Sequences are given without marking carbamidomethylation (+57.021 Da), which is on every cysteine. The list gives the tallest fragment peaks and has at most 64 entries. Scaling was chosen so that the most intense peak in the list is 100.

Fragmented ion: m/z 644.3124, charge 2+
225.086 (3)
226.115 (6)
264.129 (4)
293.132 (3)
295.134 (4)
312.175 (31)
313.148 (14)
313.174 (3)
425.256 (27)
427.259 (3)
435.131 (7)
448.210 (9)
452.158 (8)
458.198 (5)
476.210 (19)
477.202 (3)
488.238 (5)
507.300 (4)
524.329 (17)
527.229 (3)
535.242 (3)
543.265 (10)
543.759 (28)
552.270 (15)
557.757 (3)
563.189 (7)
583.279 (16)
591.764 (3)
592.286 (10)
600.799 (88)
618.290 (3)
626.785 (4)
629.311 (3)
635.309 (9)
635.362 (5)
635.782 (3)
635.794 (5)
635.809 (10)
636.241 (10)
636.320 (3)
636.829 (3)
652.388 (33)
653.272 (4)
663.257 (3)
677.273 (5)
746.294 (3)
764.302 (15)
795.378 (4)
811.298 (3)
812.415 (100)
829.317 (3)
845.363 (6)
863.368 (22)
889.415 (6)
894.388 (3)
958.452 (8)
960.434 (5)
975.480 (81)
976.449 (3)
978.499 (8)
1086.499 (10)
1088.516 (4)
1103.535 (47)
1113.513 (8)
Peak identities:
| m/z | ion |
|---|---|
| 312.18 | y2 +HR |
| 425.26 | y3 +I |
| 524.33 | y4 +V |
| 652.39 | y5 +Q |
| 812.42 | y6 +C |
| 975.48 | y7 +Y |
| 488.24 | y7 2+ |
| 1103.54 | y8 +Q |
| 552.27 | y8 2+ |
| 600.80 | y9 2+ +P |
| 313.15 | b3 +SPQ |
| 476.21 | b4 +Y |
| 636.24 | b5 +C |
| 764.30 | b6 +Q |
| 863.37 | b7 +V |
| 976.45 | b8 +I |
| 1113.51 | b9 +H |
| 507.30 | y4-NH3 |
| 635.36 | y5-NH3 |
| 795.38 | y6-NH3 |
| 1086.50 | y8-NH3 |
| 543.76 | y8-NH3 2+ |
| 592.29 | y9-NH3 2+ |
| 295.13 | b3-H2O |
| 458.20 | b4-H2O |
| 746.29 | b6-H2O |
| 845.36 | b7-H2O |
| 958.45 | b8-H2O |
| 635.31 | precursor-H2O 2+ |
| 635.81 | precursor-NH3 2+ |
| 226.12 | internal-PQ |
| 452.16 | internal-QYC |
Interpretation: SPQYCQVIHR
ID confidence: firm, 99%
Formula: C55H86N18O16S
Mass error: -6.8 ppm
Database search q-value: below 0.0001
Taxon: Homo sapiens
Neutral mass: 1286.610 Da
Order not shown by the fragments: none

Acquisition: The sample was sourced from Homo sapiens. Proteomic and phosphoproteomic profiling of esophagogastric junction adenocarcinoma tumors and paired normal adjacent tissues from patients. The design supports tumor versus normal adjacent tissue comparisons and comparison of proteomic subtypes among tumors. Protein cleavage by trypsin. MS/MS acquired on autoflex.